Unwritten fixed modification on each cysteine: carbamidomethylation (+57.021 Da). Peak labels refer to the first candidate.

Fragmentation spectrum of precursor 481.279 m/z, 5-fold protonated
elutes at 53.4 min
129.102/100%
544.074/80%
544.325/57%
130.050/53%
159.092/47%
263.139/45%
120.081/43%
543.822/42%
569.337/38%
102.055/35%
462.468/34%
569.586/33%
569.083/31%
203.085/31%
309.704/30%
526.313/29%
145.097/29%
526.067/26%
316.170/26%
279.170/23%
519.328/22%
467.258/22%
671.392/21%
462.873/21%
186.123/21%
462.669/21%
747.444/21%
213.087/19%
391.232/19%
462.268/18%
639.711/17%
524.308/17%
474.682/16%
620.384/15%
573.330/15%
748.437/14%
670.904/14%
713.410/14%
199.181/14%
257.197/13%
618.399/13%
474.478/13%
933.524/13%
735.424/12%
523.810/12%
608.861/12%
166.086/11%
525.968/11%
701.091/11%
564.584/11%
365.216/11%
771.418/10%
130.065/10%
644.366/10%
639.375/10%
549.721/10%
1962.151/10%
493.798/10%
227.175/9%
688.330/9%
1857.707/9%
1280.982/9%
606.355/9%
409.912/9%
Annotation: y(1) 166.086; y(2) 263.139; y(3) 391.232; y(4) 519.328; y(5) 618.399; y(5)++ 309.704; y(6) 747.444; y(7) 933.524; y(7)++ 467.258; y(8)++ 523.810; y(9)++ 573.330; y(10)++ 608.861; y(11)++ 644.366; y(13)+++ 525.968; y(15)+++ 606.355; y(16)+++ 639.375; y(18)+++ 701.091; b(1) 130.050; b(14)++ 735.424; b(18)+++ 671.392; y(6)-H2O++ 365.216; b(2)-H2O 213.087; a(1) 102.055; immonium F 120.081; immonium W 159.092; y(16)+++ 13C 639.711
Putative IDs:
1) [Acetyl]-STAGKVIKCKAAVLWEVKKPF [99%]
Molecular formula: C112H184N28O28S
From protein: All-trans-retinol dehydrogenase [NAD(+)] ADH1B (ADH1B, P00325)
Protein positions: 2-22
Taxon: Homo sapiens
Observed mass: 2401.359 Da
Residues whose order the peaks leave open: T2-A3, G4-K5, I7-K8, C9-K10

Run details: Material from Homo sapiens was analysed. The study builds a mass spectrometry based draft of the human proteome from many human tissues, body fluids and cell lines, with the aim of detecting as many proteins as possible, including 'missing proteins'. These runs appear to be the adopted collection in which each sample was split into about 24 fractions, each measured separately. The fragmentation method was HCD.